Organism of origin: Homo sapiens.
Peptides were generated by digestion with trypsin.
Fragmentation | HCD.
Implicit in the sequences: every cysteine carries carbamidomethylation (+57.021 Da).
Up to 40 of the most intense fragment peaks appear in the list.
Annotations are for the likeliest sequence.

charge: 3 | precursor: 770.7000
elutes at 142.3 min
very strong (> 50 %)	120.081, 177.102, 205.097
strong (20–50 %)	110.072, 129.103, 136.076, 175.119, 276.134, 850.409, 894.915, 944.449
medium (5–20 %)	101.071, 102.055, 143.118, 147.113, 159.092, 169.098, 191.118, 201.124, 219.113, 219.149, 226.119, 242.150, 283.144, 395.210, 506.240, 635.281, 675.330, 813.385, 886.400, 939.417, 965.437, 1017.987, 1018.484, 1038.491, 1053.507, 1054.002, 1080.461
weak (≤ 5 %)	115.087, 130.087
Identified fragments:
175.119,y1 +R
506.240,y4 +AME
635.281,y5 +E
850.409,y7 +SK
965.437,y8 +D
1080.461,y9 +D
675.330,y11++ +RI
813.385,y13++ +FE
894.915,y14++ +Y
944.449,y15++ +V
1017.987,y16++ +F
1053.507,y17++ +A
205.097,b2 +GF
276.134,b3 +A
886.400,y14-NH3++
177.102,a2
191.118,int FA-CO
219.113,int FA
102.055,imm. E
120.081,imm. F
136.076,imm. Y
1018.484,y16++ 13C
1054.002,y17++ 13C
Possible sequences:
- GFAFVYFERIDDSKEAMER [0.99]
Modifications: none; Elemental formula: C104H152N26O32S; Error: -0.2 ppm; Bond coverage: 12 of 18; Source protein: Transformer-2 protein homolog alpha (TRA2A, Q13595); Residues: 161-179; Protein's organism: Homo sapiens; Stretches of unproven order: G1-F2, F7-E8, R9-I10, S13-K14, A16-E18